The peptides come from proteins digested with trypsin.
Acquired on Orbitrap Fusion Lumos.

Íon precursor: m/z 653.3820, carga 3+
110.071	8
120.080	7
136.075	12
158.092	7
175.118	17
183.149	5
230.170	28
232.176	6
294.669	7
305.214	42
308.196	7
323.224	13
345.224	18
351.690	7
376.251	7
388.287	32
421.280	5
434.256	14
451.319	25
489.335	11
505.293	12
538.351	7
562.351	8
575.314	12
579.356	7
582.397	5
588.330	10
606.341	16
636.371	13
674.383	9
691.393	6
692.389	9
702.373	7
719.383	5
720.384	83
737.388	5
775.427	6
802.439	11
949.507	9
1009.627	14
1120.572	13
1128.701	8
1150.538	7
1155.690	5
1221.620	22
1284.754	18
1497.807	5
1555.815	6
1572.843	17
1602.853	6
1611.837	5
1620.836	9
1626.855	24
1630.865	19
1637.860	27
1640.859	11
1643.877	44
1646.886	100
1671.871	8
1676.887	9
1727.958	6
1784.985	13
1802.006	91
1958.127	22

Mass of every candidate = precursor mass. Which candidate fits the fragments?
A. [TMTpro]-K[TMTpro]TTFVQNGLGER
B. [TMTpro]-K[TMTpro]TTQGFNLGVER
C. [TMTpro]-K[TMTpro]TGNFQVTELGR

The peptide is [TMTpro]-K[TMTpro]TGNFQVTELGR (C). Per candidate, the matched b and y ions number 3 for A, 4 for B and 10 for C.

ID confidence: confident, 99%
Assigned peaks: immonium F 120.08, y1-NH3 158.09, y1 175.12, tag ion 305.21, y3 345.22, y5 575.31, y6 674.38, y7 802.44, y8 949.51, b4 1009.63, y10 1120.57, y11 1221.62, b6 1284.75, prec 1958.13